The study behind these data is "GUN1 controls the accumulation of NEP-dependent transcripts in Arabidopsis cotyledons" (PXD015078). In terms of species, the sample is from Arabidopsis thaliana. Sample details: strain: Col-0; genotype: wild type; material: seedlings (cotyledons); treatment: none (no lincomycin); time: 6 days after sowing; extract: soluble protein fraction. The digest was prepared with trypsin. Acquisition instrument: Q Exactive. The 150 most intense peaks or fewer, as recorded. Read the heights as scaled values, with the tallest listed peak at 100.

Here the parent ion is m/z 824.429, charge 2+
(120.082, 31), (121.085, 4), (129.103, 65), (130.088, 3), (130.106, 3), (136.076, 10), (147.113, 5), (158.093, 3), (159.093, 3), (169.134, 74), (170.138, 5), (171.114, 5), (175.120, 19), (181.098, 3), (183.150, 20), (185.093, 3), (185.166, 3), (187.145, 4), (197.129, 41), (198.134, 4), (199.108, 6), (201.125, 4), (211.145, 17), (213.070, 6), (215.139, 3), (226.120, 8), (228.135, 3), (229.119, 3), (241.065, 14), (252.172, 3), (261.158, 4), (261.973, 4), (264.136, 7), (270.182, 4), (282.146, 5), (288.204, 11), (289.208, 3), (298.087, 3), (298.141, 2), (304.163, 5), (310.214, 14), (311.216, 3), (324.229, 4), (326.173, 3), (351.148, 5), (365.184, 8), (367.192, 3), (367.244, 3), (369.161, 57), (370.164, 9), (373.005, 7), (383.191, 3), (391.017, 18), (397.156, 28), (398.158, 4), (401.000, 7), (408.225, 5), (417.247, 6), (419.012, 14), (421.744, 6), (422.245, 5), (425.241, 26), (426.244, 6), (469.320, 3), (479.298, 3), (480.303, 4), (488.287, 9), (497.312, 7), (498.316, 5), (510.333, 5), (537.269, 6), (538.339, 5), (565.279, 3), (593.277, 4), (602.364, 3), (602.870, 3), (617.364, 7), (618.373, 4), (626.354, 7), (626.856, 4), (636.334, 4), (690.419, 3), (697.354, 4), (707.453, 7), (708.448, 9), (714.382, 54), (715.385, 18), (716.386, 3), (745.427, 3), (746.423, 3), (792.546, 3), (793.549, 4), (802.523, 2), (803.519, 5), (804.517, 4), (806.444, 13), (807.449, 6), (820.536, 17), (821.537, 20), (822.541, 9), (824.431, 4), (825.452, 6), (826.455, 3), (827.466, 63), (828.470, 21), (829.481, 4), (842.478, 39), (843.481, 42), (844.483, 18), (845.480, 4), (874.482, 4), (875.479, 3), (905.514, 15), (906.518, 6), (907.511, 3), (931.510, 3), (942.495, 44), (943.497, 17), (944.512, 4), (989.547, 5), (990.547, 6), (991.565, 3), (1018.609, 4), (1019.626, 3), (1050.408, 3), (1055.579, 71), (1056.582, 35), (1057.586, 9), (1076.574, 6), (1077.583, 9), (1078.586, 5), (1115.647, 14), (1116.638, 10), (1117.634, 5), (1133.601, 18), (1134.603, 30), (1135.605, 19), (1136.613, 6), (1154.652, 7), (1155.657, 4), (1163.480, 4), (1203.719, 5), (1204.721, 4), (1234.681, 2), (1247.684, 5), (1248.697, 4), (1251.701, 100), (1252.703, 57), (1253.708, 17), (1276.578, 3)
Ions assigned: 158.093 is y1-NH3 | 175.120 is y1 | 213.070 is a2 | 241.065 is b2 | 298.087 is b3 | 298.141 is int PEA | 304.163 is y2 | 310.214 is int PVI | 311.216 is int PVI iso1 | 326.173 is int DLP | 369.161 is a4 | 370.164 is a4 iso1 | 397.156 is b4 | 398.158 is b4 iso1 | 417.247 is y3 | 425.241 is int PVID | 426.244 is int PVID iso1 | 488.287 is y4 | 565.279 is a6 | 593.277 is b6 | 626.354 is y11 2+ | 626.856 is y11 2+ iso1 | 697.354 is y6-NH3 | 714.382 is y6 | 715.385 is y6 iso1 | 716.386 is y6 iso2 | 824.431 is precursor 2+ | 827.466 is y7 | 828.470 is y7 iso1 | 942.495 is y8 | 943.497 is y8 iso1 | 1055.579 is y9 | 1056.582 is y9 iso1 | 1057.586 is y9 iso2 | 1154.652 is y10 | 1155.657 is y10 iso1 | 1234.681 is y11-NH3 | 1251.701 is y11 | 1252.703 is y11 iso1 | 1253.708 is y11 iso2
Candidates:
  C(pyrocam)PGVPVIDLPEAIER: medium, 75%